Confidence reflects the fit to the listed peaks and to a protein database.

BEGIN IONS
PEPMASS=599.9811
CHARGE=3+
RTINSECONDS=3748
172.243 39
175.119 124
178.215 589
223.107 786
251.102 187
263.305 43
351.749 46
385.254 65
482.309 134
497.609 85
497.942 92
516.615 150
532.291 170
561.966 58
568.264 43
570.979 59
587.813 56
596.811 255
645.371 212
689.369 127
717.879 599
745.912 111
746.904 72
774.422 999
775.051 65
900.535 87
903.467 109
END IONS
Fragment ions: 774.422 y11^2+, 223.107 a2, 717.879 y10^2+, 596.811 y9^2+, 645.371 y5, 251.102 b2, 532.291 y8^2+, 516.615 y11^3+, 482.309 y4, 175.119 y1, 385.254 y3
Peptide candidates:
#1 SYLK(+114.04)EFRDYPPLR	confident
Elemental formula: C83H124N22O23 | Precursor error: +0.3 ppm | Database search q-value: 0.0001 | Protein's organism: Homo sapiens | Stretches of unproven order: S1-Y2, F6-D8, P11-L12

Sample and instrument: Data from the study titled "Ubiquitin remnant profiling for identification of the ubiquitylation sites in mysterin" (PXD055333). The sample was sourced from Homo sapiens. The sample: strain: HEK293T; material: cells; genotype: mysterin RING finger and RZ finger mutant (H4014N/H4509A) overexpression; extract: K-ε-GG ubiquitin remnant peptide enrichment. Enzymatic digestion was performed using trypsin. Precursors were fragmented using HCD; instrument: Orbitrap Fusion Lumos.